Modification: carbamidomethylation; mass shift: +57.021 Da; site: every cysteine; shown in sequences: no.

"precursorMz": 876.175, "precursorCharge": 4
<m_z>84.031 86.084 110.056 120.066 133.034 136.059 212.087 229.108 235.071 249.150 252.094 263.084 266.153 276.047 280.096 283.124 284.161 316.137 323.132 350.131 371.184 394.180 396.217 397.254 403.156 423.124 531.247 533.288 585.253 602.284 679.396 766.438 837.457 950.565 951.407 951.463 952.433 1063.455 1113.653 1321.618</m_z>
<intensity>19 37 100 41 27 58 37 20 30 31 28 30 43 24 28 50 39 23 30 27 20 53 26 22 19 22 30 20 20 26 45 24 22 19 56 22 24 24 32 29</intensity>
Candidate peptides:
1. HNAAHAFSDLQEMAASDCFDAVYIASPNALHK [0.90]
PTMs: only the fixed ones
Chemical formula: C152H225N43O49S2
Monoisotopic mass: 3500.5878 Da
Explained intensity: 25%
Cleavages seen: 8 of 31
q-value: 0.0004
Protein match: scyllo-inositol 2-dehydrogenase (NADP(+)) IolU (iolU, O05265)
Position in protein: 46-77
Protein's organism: Bacillus subtilis
Order not shown by the fragments: H1-A4, F7-D9, L10-E12, M13-I24, A25-S26, P27-A29, L30-K32
Fragment assignments: 394.180 -> b(4), 397.254 -> y(3), 531.247 -> b(5), 533.288 -> internal-PNALH, 585.253 -> b(6)-NH3, 602.284 -> b(6), 679.396 -> y(6), 837.457 -> y(8), 951.407 -> b(9), 1321.618 -> b(12)

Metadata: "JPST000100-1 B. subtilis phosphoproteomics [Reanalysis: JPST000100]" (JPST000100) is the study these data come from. Biological source: Bacillus subtilis. Enzyme used for proteolysis: trypsin. Acquisition instrument: TripleTOF 5600.